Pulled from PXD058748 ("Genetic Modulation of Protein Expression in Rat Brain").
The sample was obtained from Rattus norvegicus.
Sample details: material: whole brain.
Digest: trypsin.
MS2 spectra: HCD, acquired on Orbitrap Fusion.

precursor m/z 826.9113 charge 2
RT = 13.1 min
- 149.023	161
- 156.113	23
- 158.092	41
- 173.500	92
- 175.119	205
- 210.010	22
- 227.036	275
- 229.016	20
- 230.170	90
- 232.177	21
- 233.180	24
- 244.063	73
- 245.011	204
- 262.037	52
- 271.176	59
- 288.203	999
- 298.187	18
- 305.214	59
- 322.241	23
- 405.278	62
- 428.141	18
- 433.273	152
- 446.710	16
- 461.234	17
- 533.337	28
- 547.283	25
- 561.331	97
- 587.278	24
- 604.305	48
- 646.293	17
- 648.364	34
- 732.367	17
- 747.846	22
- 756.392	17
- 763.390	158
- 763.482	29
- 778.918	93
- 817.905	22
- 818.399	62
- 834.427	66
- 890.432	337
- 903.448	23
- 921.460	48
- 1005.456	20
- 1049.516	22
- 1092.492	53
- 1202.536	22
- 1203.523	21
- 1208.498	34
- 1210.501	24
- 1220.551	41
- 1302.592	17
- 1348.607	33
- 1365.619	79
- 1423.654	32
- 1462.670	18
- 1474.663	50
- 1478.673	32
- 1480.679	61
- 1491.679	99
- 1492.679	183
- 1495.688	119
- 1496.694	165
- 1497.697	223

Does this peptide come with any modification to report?
Yes, this peptide carries a TMTpro tag on the N-terminus.

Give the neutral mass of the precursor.
From (m/z − 1.00728) × 2 we get 1651.808 Da.

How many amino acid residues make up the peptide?
13 residues long.

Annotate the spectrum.
mz,ion
158.092,y1-NH3
175.119,y1
271.176,y2-NH3
288.203,y2
305.214,intact tag
405.278,a1
433.273,b1
533.337,a2
547.283,y5
561.331,b2
587.278,y6-NH3
604.305,y6
648.364,b3
732.367,y7
763.390,b4
817.905,parent-H2O^2
818.399,parent-NH3^2
834.427,b5
890.432,y9
903.448,b6-H2O
921.460,b6
1005.456,y10
1049.516,b7
1092.492,y11
1202.536,y12-H2O
1203.523,y12-NH3
1220.551,y12
1365.619,b11

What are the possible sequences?
1. (tmtpro)-QQSDASQGSGDLR 99%

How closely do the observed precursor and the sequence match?
theoretical_mz=826.9116; error=-0.4 ppm.